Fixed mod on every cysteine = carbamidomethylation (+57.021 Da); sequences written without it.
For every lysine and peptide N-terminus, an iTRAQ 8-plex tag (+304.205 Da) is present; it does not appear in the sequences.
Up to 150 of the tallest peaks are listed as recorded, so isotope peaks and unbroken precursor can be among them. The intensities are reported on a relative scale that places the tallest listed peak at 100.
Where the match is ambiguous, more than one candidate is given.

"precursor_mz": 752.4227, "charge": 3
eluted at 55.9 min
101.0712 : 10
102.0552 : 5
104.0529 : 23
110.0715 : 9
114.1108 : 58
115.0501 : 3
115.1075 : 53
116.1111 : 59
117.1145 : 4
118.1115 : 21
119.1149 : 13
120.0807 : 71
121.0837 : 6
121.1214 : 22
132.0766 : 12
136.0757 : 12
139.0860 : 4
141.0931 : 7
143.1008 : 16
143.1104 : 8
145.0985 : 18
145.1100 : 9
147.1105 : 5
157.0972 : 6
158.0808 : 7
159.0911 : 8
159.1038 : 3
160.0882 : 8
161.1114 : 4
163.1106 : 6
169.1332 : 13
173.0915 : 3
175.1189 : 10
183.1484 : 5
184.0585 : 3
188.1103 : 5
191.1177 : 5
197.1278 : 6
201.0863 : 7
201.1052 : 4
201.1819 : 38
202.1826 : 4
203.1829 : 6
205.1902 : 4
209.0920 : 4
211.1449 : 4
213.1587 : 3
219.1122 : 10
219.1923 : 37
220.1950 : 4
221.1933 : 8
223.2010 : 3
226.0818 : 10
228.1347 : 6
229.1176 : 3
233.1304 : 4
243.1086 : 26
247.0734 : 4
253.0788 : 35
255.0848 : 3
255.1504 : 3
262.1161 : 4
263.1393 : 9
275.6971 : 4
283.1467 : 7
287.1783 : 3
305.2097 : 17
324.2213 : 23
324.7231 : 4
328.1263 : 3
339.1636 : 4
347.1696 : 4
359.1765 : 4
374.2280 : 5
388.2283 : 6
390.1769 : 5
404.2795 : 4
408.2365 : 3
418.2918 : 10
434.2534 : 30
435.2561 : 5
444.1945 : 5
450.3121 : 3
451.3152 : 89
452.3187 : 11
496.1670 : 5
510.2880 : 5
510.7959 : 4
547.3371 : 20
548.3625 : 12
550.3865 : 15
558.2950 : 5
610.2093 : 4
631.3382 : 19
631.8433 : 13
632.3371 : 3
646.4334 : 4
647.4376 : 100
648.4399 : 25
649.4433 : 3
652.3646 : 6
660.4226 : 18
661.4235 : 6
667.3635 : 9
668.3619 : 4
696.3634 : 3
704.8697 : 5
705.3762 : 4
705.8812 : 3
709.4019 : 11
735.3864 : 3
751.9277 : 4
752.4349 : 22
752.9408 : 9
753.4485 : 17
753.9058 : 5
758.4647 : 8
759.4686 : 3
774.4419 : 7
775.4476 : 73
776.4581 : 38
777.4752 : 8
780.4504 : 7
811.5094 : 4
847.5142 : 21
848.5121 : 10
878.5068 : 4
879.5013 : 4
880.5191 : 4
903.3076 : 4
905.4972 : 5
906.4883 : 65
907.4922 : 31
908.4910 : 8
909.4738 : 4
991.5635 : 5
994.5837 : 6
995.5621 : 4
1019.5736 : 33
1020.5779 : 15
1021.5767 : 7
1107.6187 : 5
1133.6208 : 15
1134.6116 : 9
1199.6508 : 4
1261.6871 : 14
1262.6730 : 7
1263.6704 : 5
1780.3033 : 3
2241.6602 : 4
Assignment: ELLDMINQFAEPVK
P(correct): 99%
Elemental formula: C88[13C]14H167N23[15N]2O29S
Theoretical neutral mass: 2254.2493 Da
Explained intensity: 58%
Protein match: Laminin subunit alpha (C7M84_002668, A0A423TQC0)
Position in protein: 2103-2116
Protein's organism: Penaeus vannamei
Precursor neutral mass: 2254.246 Da
Residues whose order the peaks leave open: A10-E11
Marked peaks: 101.07 -> Q immonium, 102.06 -> E immonium, 104.05 -> M immonium, 114.11 -> reporter, 115.11 -> reporter, 116.11 -> reporter, 117.11 -> reporter, 118.11 -> reporter, 119.11 -> reporter, 121.12 -> reporter, 169.13 -> PV-28 internal, 173.09 -> AE-28 internal, 191.12 -> FA-28 internal, 197.13 -> PV internal, 201.09 -> AE internal, 219.11 -> FA internal, 228.13 -> IN internal, 229.12 -> LD internal, 243.11 -> NQ internal, 247.07 -> DM internal, 275.70 -> y2^2+, 305.21 -> cleaved tag, 324.22 -> y3^2+, 324.72 -> y3^2+ iso1, 347.17 -> QFA internal, 359.18 -> MIN internal, 390.18 -> NQF internal, 434.25 -> b1, 435.26 -> b1 iso1, 451.32 -> y1, 452.32 -> y1 iso1, 547.34 -> b2, 550.39 -> y2, 647.44 -> y3, 648.44 -> y3 iso1, 649.44 -> y3 iso2, 660.42 -> b3, 661.42 -> b3 iso1, 758.46 -> y4-18, 759.47 -> y4-18 iso1, 775.45 -> b4, 776.46 -> b4 iso1, 847.51 -> y5, 848.51 -> y5 iso1, 906.49 -> b5, 907.49 -> b5 iso1, 908.49 -> b5 iso2, 994.58 -> y6, 1019.57 -> b6, 1020.58 -> b6 iso1, 1021.58 -> b6 iso2, 1133.62 -> b7

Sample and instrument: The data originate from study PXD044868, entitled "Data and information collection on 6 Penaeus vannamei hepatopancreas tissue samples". This sample is of Penaeus vannamei origin. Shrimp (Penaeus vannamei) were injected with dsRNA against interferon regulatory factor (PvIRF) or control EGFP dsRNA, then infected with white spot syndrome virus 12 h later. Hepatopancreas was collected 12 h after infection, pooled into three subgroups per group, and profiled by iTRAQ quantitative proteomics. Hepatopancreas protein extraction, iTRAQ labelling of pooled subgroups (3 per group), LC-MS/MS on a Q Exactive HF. Sample conditions: material: hepatopancreas; treatment: white spot syndrome virus infection; time: 12 h post infection. Protein cleavage by trypsin. The mass spectrometer used for acquisition was Q Exactive HF.